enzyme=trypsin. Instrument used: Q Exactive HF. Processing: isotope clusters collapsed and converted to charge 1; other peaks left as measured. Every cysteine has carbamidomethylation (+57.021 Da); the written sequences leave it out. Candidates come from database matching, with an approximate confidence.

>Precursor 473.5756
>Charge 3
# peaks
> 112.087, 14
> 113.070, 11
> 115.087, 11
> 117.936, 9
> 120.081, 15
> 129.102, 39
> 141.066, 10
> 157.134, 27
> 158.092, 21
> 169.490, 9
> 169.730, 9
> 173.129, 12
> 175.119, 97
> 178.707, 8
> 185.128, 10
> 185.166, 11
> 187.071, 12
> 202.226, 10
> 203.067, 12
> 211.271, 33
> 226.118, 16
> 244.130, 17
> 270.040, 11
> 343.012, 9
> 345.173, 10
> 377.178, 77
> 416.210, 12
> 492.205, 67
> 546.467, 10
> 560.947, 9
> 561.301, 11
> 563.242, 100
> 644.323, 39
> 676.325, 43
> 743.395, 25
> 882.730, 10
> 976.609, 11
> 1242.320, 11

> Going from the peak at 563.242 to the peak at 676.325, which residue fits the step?
That is a gap of 113.083, so it matches leucine or isoleucine (L/I) (residue mass 113.084).

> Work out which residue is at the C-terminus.
Arginine (R)

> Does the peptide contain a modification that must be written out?
Negative.

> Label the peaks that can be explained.
  112.09 imm R-NH3
  157.13 internal-LA-CO
  158.09 y1-NH3
  175.12 y1
  185.13 internal-LA
  187.07 internal-AD
  203.07 internal-DS
  244.13 internal-DK
  377.18 y3
  492.21 y4
  563.24 y5
  644.32 b6
  676.33 y6
  743.40 b7

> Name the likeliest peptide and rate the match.
LDKDTAVLADSDR (99%)

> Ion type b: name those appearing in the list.
b6 and b7.

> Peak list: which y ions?
y1, y3, y4, y5 and y6.

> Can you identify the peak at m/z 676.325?
At m/z 676.325: y6, corresponding to the last 6 residues (LADSDR), charge 1+.